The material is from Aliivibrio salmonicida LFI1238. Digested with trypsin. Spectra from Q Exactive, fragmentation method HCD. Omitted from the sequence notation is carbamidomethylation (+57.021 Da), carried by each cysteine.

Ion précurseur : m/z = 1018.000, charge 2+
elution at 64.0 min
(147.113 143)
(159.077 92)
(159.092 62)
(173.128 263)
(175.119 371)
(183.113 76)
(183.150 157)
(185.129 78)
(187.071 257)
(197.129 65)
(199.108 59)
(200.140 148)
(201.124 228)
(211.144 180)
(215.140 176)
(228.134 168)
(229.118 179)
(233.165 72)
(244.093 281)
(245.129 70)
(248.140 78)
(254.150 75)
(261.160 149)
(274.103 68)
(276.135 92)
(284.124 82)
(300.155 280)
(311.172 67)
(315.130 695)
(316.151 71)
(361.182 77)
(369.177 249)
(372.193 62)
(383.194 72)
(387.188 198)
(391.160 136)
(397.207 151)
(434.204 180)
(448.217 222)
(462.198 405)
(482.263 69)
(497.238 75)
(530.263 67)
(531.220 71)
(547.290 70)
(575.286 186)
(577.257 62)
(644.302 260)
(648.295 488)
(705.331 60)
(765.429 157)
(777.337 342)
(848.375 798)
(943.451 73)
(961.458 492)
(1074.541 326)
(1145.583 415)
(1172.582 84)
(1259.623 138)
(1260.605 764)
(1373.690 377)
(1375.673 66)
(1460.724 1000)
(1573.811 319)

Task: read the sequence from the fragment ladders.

With a charge of 2+, the precursor at m/z 1018.000 amounts to 2033.985 Da as a neutral molecule.

y-ion series, C-terminus onward, starting at 19.018 (water plus a proton):
y1 175.119: +156.101 = R
y? 361.182: +186.063 = maybe W, or A + D, or E + G; order not shown
y? 448.217: +87.035 = S
y? 577.257: +129.040 = E
y? 648.295: +71.038 = A
y? 777.337: +129.042 = E
y? 848.375: +71.038 = A
y? 1145.583: +297.208 = a gap of unknown composition
y? 1260.605: +115.022 = D
y? 1373.690: +113.085 = L/I
y? 1460.724: +87.034 = S
y? 1573.811: +113.087 = L/I
Gap from the last y ion to MH+: 461.18 = a gap of unknown composition

For the b series, read from the N-terminus and start from a proton (1.007):
b? 187.071: +186.064 = maybe W, or A + D, or E + G; order not shown
b? 315.130: +128.059 = Q
b? 462.198: +147.068 = F
b? 575.286: +113.088 = L/I
b? 961.458: +386.172 = a gap of unknown composition
b? 1074.541: +113.083 = L/I

Across the two ladders, b 961.458 to the complement of y 1145.583: 71.04 = A
Across the two ladders, b 1074.541 to the complement of y 848.375: 113.08 = L/I

Result: <gap 186.064>QFLSLDALLAEAES<gap 186.063>R, incomplete where a mass is shown. Each L may be isoleucine.

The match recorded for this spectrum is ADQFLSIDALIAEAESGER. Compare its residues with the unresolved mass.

186.064: AD, 186.064 by calculation
186.063: GE, 186.064 by calculation
Calculated mass 2033.991 Da; observed 2033.985 Da.

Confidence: 0.99
Marked peaks: y1 at 175.12, y3 at 361.18, y4 at 448.22, y5 at 577.26, y6 at 648.30, y7 at 777.34, y8 at 848.38, y11 at 1145.58, y12 at 1260.61, y13 at 1373.69, y14 at 1460.72, y15 at 1573.81, b2 at 187.07, b3 at 315.13, b4 at 462.20, b5 at 575.29, b9 at 961.46, b10 at 1074.54, b6-H2O at 644.30, b9-H2O at 943.45, a2 at 159.08, a4 at 434.20, a5 at 547.29, internal LS-CO at 173.13, internal LS-H2O at 183.11, internal AL at 185.13, internal LS at 201.12, internal ID at 229.12, internal FL-CO at 233.17, internal DQ at 244.09, internal QF-CO at 248.14, internal FL at 261.16, internal ESG at 274.10, internal QF at 276.14, internal IDA at 300.16, internal SID at 316.15, internal SIDA at 387.19, internal DQF at 391.16